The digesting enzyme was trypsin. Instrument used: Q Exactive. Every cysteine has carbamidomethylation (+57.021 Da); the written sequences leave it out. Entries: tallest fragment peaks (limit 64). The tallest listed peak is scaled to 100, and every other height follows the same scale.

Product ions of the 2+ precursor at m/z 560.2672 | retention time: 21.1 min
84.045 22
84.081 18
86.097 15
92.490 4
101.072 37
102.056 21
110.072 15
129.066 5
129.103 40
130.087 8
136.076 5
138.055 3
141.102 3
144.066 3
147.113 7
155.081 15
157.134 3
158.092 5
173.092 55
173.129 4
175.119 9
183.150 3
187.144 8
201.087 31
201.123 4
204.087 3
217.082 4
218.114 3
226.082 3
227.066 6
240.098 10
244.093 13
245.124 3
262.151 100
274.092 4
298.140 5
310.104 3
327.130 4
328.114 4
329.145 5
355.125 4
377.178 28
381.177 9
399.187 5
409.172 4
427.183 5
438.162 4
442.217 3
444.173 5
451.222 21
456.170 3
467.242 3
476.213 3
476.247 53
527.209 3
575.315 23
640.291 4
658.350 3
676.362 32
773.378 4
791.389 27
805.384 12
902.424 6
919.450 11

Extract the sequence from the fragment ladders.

The precursor at m/z 560.2672, charge 2+, has a neutral mass of 1118.520 Da.

The y ladder begins at 19.018 (water plus a proton) and is read from the C-terminus:
y1 175.119: +156.101 = R
y2 262.151: +87.032 = S
y3 377.178: +115.027 = D
y4 476.247: +99.069 = V
y5 575.315: +99.068 = V
y6 676.362: +101.047 = T
y7 791.389: +115.027 = D
y8 919.450: +128.061 = Q
Step from the final y ion to the whole peptide (MH+): 200.08 = a gap, perhaps A + E

b ions read from the N-terminal end; the starting point is a proton (1.007):
b2 201.087: +200.080 = a gap, perhaps A + E
b3 329.145: +128.058 = Q
b4 444.173: +115.028 = D

These singly charged ions give only part of the sequence: [200.080 Da]QDTVVDSR.

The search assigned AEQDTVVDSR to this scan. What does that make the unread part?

The gap of 200.080 is AE, calculated 200.080.
Calculated mass 1118.520 Da; observed 1118.520 Da.

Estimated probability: 0.99
Labelled peaks: {"175.119": "y1+", "262.151": "y2+", "377.178": "y3+", "476.247": "y4+", "575.315": "y5+", "676.362": "y6+", "791.389": "y7+", "919.450": "y8+", "201.087": "b2+", "329.145": "b3+", "444.173": "b4+", "158.092": "y1-NH3+", "245.124": "y2-NH3+", "658.350": "y6-H2O+", "773.378": "y7-H2O+", "902.424": "y8-NH3+", "451.222": "y8-H2O++", "527.209": "b5-H2O+", "173.092": "a2+", "173.129": "int(TV-CO)", "201.123": "int(TV)", "217.082": "int(DT)", "244.093": "int(QD)", "84.045": "immonium E-H2O", "101.072": "immonium Q", "102.056": "immonium E"}